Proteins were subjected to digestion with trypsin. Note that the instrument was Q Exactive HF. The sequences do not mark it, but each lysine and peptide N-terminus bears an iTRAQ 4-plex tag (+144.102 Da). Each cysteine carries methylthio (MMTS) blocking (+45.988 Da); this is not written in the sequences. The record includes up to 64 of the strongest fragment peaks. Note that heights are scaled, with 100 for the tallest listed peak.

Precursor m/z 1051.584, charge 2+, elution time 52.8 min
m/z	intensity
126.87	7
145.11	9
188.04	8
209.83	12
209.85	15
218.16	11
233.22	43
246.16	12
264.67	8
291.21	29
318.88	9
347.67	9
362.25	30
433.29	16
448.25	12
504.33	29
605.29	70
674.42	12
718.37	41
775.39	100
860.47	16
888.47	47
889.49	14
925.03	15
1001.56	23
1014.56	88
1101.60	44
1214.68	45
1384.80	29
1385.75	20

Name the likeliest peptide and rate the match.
{"TTEELGLLSPDQGIAAAK": "99%"}

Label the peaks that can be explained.
b6 = 775.39 | y9 = 1014.56 | b4 = 605.29 | b7 = 888.47 | y11 = 1214.68 | y10 = 1101.60 | b5 = 718.37 | y2 = 362.25 | y4 = 504.33 | y1 = 291.21 | y13 = 1384.80 | b8 = 1001.56 | y3 = 433.29 | a3 = 448.25 | y6 = 674.42 | b1 = 246.16 | a1 = 218.16 | intact tag = 145.11

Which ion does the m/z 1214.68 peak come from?
The peak at m/z 1214.68 is y11: the last 11 residues (LSPDQGIAAAK), charge 1+.

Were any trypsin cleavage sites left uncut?
The peptide contains none.

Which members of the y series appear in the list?
y1, y2, y3, y4, y6, y9, y10, y11 and y13.

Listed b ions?
b1, b4, b5, b6, b7 and b8.